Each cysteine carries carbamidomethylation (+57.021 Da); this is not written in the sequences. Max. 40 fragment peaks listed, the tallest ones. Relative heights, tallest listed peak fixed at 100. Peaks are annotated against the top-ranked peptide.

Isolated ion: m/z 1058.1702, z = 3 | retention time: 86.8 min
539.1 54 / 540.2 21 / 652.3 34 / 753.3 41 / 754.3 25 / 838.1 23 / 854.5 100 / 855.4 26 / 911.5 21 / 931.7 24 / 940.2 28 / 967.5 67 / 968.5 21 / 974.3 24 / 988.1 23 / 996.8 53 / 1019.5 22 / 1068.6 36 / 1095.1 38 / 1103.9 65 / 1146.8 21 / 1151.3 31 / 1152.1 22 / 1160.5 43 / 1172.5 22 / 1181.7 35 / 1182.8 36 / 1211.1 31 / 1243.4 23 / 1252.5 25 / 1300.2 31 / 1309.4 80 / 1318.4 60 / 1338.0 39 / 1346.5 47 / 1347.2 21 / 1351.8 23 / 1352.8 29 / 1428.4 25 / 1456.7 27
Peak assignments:
y_5	539.1
y_6	652.3
y_7	753.3
y_8	854.5
y_9	967.5
y_10	1068.6
y_11	1181.7
y_13	1351.8
b_15²⁺	911.5
b_16²⁺	940.2
b_19²⁺	1103.9
b_20²⁺	1160.5
b_24²⁺	1346.5
y_7 M+1	754.3
y_8 M+1	855.4
y_9 M+1	968.5
Suggested sequence: GENDHFDTYADALWWGLITLTTIGYGDK
Conf.: 0.90
Modified residues: none | Elemental formula: C146H206N34O46 | Cleavages seen: 10 of 27 | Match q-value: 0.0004 | Observed mass: 3171.489 Da

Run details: Species listed for the study: Mus musculus and Rattus norvegicus. Experimental condition: material: brain membrane fraction; treatment: affinity purification with anti-NRX1-3; method: Orbitrap Elite, CID top10. Proteins were digested with trypsin. Ion dissociation was performed by CID. Expect fragment mass errors of up to 0.5 m/z.